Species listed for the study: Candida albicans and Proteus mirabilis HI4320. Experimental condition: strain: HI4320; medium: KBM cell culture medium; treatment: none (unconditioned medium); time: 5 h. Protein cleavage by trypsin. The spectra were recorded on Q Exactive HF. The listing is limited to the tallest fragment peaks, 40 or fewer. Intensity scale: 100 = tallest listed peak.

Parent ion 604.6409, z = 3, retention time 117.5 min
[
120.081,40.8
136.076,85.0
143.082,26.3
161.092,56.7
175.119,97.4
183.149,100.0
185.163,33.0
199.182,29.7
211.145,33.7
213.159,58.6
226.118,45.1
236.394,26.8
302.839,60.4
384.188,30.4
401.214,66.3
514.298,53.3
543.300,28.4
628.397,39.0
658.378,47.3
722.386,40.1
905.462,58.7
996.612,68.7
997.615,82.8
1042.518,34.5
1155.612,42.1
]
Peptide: TSGPQWLHDYILPER
Probability: 90%
PTMs: none; Explained intensity: 55%; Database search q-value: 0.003; Protein: UDP-N-acetylmuramate--L-alanyl-gamma-D-glutamyl-meso-2,6-diaminoheptandioate ligase (mpl, B4F299); Position in protein: 89-103; Neutral mass: 1810.901 Da; Order taken from the database: T1-W6, D9-I11, P13-E14
Assignments: 175.119 is y1; 401.214 is y3; 514.298 is y4; 905.462 is y7; 1042.518 is y8; 1155.612 is y9; 384.188 is y3-NH3; 161.092 is a2; 183.149 is LP-CO internal; 211.145 is LP internal; 226.118 is PQ internal; 136.076 is Y immonium